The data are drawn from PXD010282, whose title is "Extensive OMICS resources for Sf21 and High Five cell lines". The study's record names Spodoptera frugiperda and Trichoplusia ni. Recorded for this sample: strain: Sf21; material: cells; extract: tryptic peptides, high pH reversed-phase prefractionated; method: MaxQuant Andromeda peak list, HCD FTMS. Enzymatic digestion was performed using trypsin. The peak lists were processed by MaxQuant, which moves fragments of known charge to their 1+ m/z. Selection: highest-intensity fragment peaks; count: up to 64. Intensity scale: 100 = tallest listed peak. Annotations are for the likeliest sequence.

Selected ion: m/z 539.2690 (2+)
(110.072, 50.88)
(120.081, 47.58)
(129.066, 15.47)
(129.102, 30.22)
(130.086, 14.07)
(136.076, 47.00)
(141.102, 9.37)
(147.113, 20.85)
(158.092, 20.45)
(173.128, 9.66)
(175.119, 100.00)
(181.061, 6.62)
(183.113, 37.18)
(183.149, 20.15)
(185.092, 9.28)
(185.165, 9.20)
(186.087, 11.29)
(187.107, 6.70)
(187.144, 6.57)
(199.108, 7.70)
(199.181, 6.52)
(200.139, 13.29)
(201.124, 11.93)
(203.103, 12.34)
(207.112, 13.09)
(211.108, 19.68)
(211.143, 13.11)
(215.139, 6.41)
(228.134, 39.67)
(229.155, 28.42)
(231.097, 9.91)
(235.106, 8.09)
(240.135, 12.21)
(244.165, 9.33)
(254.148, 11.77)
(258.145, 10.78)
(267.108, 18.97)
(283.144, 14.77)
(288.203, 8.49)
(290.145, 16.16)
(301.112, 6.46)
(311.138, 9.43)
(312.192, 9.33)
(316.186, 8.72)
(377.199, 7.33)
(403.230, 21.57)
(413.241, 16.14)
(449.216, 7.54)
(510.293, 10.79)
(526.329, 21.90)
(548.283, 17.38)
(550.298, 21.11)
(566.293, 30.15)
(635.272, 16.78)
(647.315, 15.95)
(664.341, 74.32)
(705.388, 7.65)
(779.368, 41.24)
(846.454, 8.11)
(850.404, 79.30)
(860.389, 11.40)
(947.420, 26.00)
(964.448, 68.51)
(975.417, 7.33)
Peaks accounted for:
ion	m/z
y_1+ +R	175.119
y_2+ +D	290.145
y_3+ +L	403.230
y_4+ +F	550.298
y_5+ +N	664.341
y_6+ +D	779.368
y_7+ +A	850.404
y_8+ +N	964.448
b_2+ +IN	228.134
y_1-NH3+	158.092
y_5-NH3+	647.315
y_8-NH3+	947.420
b_2-NH3+	211.108
a_2+	200.139
internal NA	186.087
internal NAD	301.112
imm F	120.081
Top hit: INADNFLDR
Reliability: confident, 99%
Mods: none
Formula: C46H72N14O16
Calculated monoisotopic mass: 1076.5251 Da
Explained intensity: 48%
Bonds covered: 8 of 8